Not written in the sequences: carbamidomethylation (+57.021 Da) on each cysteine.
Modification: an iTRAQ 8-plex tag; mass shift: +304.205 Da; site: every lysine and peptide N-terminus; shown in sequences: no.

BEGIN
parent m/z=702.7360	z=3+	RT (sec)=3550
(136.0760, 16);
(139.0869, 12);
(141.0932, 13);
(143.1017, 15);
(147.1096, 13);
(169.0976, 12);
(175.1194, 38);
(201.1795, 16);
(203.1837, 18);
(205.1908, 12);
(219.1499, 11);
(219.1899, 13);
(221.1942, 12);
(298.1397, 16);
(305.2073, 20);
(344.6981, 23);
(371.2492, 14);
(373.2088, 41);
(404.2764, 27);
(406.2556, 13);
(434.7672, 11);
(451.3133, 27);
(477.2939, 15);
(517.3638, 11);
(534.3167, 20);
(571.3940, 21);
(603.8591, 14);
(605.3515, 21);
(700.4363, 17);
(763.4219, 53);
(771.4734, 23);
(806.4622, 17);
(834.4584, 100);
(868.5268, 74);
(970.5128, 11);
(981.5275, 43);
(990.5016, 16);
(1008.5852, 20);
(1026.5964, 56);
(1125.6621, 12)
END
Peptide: TAGATGAFVGTPAEVALIR [0.99]
Elemental formula: C87[13C]7H156N25[15N]O28
Calculated monoisotopic mass: 2105.1788 Da
Matched intensity: 62%
Cleavages seen: 13 of 18
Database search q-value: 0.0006
Precursor neutral mass: 2105.186 Da
Residues whose order the peaks leave open: T5-G6, G10-T11, V15-I18
Peak identities: int PA at 169.0976; y1 at 175.1194; int PAE at 298.1397; b1 at 406.2556; y8 2+ at 434.7672; b2 at 477.2939; b3 at 534.3167; y5 at 571.3940; b4 at 605.3515; y6 at 700.4363; b6 at 763.4219; y7 at 771.4734; a7 at 806.4622; b7 at 834.4584; y8 at 868.5268; b8 at 981.5275; y10-H2O at 1008.5852; y10 at 1026.5964; y11 at 1125.6621

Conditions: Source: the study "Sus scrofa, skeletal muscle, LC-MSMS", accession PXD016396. The sample was taken from Sus scrofa domesticus. Weaned piglets were fed a control diet (1.31% lysine), a lysine-deficient diet (0.83%), or a lysine-deficient diet followed by rescue with the control level, to test whether satellite cells and the mTORC1 pathway mediate lysine-driven muscle growth. Longissimus dorsi muscle from day 28 was analysed by 8-plex iTRAQ proteomics, with the three diet groups multiplexed in each run. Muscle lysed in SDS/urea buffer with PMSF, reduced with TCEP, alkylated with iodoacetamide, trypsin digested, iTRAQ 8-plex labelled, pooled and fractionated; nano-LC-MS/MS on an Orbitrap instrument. enzyme=trypsin. Fragmentation: HCD; instrument: Orbitrap Fusion.